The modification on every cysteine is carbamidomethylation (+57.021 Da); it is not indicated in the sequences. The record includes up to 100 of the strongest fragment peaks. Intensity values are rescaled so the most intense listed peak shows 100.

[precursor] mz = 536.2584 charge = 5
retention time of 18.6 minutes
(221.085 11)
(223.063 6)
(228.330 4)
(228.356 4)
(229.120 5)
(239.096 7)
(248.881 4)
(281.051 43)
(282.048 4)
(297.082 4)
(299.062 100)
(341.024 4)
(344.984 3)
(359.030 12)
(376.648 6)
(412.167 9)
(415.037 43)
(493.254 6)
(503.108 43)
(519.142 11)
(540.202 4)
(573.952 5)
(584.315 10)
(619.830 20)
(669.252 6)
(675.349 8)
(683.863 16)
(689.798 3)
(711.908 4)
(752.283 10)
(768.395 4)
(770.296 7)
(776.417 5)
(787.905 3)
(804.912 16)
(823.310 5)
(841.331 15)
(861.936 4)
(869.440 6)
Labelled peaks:
y10^2	584.315
y11^2	619.830
y12^2	683.863
y14^2	776.417
y15^2	804.912
y16^2	869.440
b5	540.202
b6	669.252
b7	770.296
b8	841.331
y12-NH3^2	675.349
b7-H2O	752.283
b7-H2O^2	376.648
b8-H2O	823.310
b8-H2O^2	412.167
Sequence: HEEGSETAVEGGQQASGEHQTRPKK
Certainty: 90%
Modified residues: none
Mass error: +2.5 ppm
Share of listed intensity explained: 30%
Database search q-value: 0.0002
Source protein: Rho GTPase-activating protein 6 (Arhgap6, O54834)
Position in protein: 914-938
Measured neutral mass: 2676.256 Da
Stretches of unproven order: H1-S5, G12-Q13, S16-K25

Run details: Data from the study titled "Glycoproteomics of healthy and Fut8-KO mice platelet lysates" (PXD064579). Organism(s): Mus musculus. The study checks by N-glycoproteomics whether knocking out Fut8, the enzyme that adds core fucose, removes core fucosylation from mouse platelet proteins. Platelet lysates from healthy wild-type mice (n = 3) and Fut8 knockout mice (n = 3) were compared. Conditions of this sample: material: platelet lysate; extract: HILIC glycopeptide enrichment of tryptic peptides. The protein sample was treated with trypsin for digestion. Measured on Orbitrap Exploris 480 (HCD).